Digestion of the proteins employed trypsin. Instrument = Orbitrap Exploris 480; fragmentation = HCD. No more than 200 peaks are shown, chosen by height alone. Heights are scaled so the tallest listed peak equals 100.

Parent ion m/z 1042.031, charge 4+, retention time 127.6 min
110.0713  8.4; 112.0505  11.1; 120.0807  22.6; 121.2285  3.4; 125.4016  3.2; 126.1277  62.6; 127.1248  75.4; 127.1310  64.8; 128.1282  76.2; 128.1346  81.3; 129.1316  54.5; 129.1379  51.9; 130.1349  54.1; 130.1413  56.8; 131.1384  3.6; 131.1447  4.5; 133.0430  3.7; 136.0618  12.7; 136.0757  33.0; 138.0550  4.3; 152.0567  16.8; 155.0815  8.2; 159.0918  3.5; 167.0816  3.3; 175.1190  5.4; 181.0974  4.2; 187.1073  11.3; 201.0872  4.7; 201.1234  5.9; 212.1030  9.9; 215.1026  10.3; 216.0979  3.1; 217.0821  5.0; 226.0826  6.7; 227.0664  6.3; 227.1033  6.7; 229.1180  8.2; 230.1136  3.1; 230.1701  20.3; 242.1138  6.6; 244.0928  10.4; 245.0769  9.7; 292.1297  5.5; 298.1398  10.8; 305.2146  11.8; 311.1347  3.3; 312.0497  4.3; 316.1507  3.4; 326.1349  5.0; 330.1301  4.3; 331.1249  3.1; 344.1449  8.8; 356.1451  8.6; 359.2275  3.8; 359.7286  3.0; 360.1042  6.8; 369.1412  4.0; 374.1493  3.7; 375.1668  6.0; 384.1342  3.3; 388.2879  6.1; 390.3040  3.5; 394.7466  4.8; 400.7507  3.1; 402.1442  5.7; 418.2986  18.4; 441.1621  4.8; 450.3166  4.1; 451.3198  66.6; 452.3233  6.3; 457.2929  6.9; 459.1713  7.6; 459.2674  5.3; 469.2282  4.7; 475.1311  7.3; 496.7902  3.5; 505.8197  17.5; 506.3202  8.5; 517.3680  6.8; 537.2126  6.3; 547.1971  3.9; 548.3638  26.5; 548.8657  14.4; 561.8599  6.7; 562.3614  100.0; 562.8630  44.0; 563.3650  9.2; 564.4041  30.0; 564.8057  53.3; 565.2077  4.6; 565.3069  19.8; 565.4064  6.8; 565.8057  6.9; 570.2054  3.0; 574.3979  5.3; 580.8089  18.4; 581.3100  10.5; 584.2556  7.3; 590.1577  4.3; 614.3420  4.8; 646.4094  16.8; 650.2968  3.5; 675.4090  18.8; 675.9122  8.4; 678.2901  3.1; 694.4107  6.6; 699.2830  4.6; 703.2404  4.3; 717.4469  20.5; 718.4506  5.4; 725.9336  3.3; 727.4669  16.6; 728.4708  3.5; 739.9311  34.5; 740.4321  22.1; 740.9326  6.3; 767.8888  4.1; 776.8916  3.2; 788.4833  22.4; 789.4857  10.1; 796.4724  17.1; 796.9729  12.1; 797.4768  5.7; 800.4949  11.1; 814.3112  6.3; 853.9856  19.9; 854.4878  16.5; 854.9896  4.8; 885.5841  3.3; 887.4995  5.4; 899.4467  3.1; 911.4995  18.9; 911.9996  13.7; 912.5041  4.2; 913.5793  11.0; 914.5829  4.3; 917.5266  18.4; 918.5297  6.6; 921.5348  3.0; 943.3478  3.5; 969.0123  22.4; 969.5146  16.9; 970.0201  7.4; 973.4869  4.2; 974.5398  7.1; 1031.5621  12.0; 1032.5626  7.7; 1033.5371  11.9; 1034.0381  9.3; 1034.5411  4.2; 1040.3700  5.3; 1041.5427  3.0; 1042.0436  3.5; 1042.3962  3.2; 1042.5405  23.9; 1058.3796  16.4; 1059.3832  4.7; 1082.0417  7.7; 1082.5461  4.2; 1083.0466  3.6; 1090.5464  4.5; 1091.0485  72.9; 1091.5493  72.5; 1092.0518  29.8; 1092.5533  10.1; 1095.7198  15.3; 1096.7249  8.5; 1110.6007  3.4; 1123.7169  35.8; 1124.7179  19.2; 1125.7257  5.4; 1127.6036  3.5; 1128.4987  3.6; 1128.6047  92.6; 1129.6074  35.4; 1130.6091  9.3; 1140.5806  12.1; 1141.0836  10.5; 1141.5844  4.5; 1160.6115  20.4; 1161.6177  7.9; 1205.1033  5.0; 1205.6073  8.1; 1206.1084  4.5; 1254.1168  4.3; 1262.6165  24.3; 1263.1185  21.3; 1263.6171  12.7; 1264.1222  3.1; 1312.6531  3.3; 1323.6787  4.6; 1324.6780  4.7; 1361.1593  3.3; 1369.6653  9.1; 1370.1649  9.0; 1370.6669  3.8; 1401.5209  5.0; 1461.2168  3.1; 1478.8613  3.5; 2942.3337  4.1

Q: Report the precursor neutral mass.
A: In daltons, 4164.095, from (m/z − 1.00728) × 4.

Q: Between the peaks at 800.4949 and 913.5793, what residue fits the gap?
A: That is a gap of 113.0844, so it matches leucine or isoleucine (L/I) (residue mass 113.0841).

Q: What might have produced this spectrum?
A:
1. [TMTpro]-IRPEIPIPEELDDDEDVEDVDLSVPGSC[Carbamidomethyl]YLK[TMTpro] (very strong, 99%)

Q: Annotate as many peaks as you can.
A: tag reporter (126.1277) | tag reporter (127.1248) | tag reporter (127.1310) | tag reporter (128.1282) | tag reporter (128.1346) | tag reporter (129.1316) | tag reporter (129.1379) | tag reporter (130.1349) | tag reporter (130.1413) | tag reporter (131.1384) | tag reporter (131.1447) | imm. C(cam) (133.0430) | imm. Y (136.0757) | int(PG) (155.0815) | int(SV) (187.1073) | int(LS) (201.1234) | int(DV) (215.1026) | int(DE-CO) (217.0821) | int(DE-H2O) (227.0664) | int(PE) (227.1033) | int(LD) (229.1180) | int(PGS) (242.1138) | int(DE) (245.0769) | int(DLS-H2O) (298.1398) | intact tag (305.2146) | int(DLS) (316.1507) | int(DVD) (330.1301) | int(LDD) (344.1449) | int(PEE) (356.1451) | int(DDE) (360.1042) | a1+ (390.3040) | b4++ (400.7507) | int(PGSC[Carbamidomethyl]) (402.1442) | b1+ (418.2986) | y1+ (451.3198) | y1+ M+1 (452.3233) | b5++ (457.2929) | int(LDDD) (459.1713) | int(IPEE) (469.2282) | int(DDDE) (475.1311) | b6++ (505.8197) | b6++ M+1 (506.3202) | b7++ (562.3614) | b7++ M+1 (562.8630) | b7++ M+2 (563.3650) | y2+ (564.4041) | y7++ (564.8057) | int(PGSC[Carbamidomethyl]Y) (565.2077) | y7++ M+1 (565.3069) | y7++ M+2 (565.8057) | b2+ (574.3979) | int(PEELD) (584.2556) | y8++ (614.3420) | b9++ (675.4090) | b9++ M+1 (675.9122) | int(PGSC[Carbamidomethyl]YL) (678.2901) | int(PEELDD) (699.2830) | y3+ (727.4669) | y3+ M+1 (728.4708) | b10++ (739.9311) | b10++ M+1 (740.4321) | b10++ M+2 (740.9326) | b11++ (796.4724) | b11++ M+1 (796.9729) | b11++ M+2 (797.4768) | b4+ (800.4949) | b12++ (853.9856) | b12++ M+1 (854.4878) | b12++ M+2 (854.9896) | a5+ (885.5841) | y4+ (887.4995) | b13++ (911.4995) | b13++ M+1 (911.9996) | b13++ M+2 (912.5041) | b5+ (913.5793) | b5+ M+1 (914.5829) | b14++ (969.0123) | b14++ M+1 (969.5146) | b14++ M+2 (970.0201) | b15++ (1033.5371) | b15++ M+1 (1034.0381) | b15++ M+2 (1034.5411) | b16-H2O++ (1082.0417) | b16-H2O++ M+1 (1082.5461) | b16-H2O++ M+2 (1083.0466) | b16++ (1091.0485) | b16++ M+1 (1091.5493) | b16++ M+2 (1092.0518) | b16++ M+3 (1092.5533) | a7+ (1095.7198) | a7+ M+1 (1096.7249) | y7-H2O+ (1110.6007) | b7+ (1123.7169) | b7+ M+1 (1124.7179) | b7+ M+2 (1125.7257) | y7+ (1128.6047) | y7+ M+1 (1129.6074) | y7+ M+2 (1130.6091) | b17++ (1140.5806) | b17++ M+1 (1141.0836) | b17++ M+2 (1141.5844) | b18++ (1205.1033) | b18++ M+1 (1205.6073) | b18++ M+2 (1206.1084) | b19++ (1262.6165) | b19++ M+1 (1263.1185) | b19++ M+2 (1263.6171) | b19++ M+3 (1264.1222) | b21-NH3++ (1361.1593) | b21++ (1369.6653) | b21++ M+1 (1370.1649) | b21++ M+2 (1370.6669) | b23-NH3++ (1461.2168) | b10+ (1478.8613)

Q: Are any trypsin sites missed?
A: It has none.

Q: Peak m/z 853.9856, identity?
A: m/z 853.9856 = b12++; the first 12 residues (IRPEIPIPEELD), charge 2+.

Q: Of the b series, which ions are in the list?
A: b1, b2, b4, b5, b6, b7, b9, b10, b11, b12, b13, b14, b15, b16, b17, b18, b19 and b21.

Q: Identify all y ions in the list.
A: y1, y2, y3, y4, y7 and y8.